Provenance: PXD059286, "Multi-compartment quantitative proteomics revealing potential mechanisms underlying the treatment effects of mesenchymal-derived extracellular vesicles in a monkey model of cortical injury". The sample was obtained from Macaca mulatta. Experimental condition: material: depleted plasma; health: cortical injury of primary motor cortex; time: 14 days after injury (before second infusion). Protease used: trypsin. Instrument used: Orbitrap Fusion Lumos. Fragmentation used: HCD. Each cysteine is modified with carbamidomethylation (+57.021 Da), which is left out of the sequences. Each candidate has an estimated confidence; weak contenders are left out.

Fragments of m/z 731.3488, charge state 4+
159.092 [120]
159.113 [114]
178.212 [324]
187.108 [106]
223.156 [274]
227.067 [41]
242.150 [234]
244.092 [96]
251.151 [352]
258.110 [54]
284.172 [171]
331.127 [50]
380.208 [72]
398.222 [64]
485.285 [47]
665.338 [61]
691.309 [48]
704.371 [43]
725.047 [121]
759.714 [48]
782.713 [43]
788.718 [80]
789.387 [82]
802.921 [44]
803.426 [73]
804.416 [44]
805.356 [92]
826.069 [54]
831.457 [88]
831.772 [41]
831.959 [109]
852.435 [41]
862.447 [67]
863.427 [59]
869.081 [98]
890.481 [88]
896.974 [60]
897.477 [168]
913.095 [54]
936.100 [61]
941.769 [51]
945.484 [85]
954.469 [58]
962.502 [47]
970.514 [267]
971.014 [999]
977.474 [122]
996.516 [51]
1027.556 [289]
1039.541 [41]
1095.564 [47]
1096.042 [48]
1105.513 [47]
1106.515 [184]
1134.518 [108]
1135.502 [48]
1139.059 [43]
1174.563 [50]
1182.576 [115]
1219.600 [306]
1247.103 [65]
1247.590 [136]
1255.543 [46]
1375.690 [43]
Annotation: y2 +HK 284.17; y5 +YED 691.31; y6 +N 805.36; y9 +SEI 1134.52; y10 +L 1247.59; y11 +K 1375.69; y13^2 +TK 802.92; y14^2 +V 852.44; y15^2 +W 945.48; y18^2 +NAD 1095.56; y19^2 +S 1139.06; y19^3 759.71; y20^2 +S 1182.58; y20^3 788.72; y21^2 +E 1247.10; y24^3 +SDQ 941.77; b2 +VS 187.11; a2 159.11; int. SDQ 331.13; W immonium 159.09; y13^2 M+1 803.43
Sequences that fit:
- VSDQESSNADWVTKKLSEINYEDHK - very high
Mods: none; Molecular formula: C125H192N34O47; Calculated mass: 2921.3679 Da; Bond coverage: 15 of 24